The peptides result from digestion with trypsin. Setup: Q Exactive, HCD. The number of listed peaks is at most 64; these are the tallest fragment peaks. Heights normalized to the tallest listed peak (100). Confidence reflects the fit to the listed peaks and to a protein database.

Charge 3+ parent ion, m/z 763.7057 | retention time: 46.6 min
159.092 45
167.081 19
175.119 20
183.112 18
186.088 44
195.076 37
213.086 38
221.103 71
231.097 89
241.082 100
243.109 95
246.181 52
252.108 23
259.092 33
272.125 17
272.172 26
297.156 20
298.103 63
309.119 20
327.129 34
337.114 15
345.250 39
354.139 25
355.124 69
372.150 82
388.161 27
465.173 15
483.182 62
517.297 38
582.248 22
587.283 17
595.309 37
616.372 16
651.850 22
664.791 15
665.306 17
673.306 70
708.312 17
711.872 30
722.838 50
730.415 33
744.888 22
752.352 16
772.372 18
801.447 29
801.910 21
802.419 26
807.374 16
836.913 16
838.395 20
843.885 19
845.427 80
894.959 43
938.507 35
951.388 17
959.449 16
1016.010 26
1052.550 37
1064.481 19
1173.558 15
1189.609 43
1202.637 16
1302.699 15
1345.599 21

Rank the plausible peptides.
EEGGQVSNWLHNHANVGDVVK - near certain

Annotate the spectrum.
ion	m/z
y2 +VK	246.181
y3 +V	345.250
y5 +GD	517.297
y6 +V	616.372
y7 +N	730.415
y8 +A	801.447
y9 +H	938.507
y10 +N	1052.550
y11 +H	1189.609
y11++	595.309
y12 +L	1302.699
y12++	651.850
y13++ +W	744.888
y14++ +N	801.910
y15++ +S	845.427
y16++ +V	894.959
y19++ +GGQ	1016.010
b2 +EE	259.092
y15-NH3++	836.913
b2-H2O	241.082
b3-H2O	298.103
b4-H2O	355.124
b5-H2O	483.182
b6-H2O	582.248
a2	231.097
internal GQ	186.088
internal GGQ	243.109
internal HN	252.108
internal VGD	272.125
internal EGGQ	372.150
internal SNW	388.161
immonium W	159.092

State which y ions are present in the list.
y2, y3, y5, y6, y7, y8, y9, y10, y11, y12, y13, y14, y15, y16 and y19.

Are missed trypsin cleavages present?
No.

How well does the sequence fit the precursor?
Theoretical m/z 763.7051; mass error +0.8 ppm.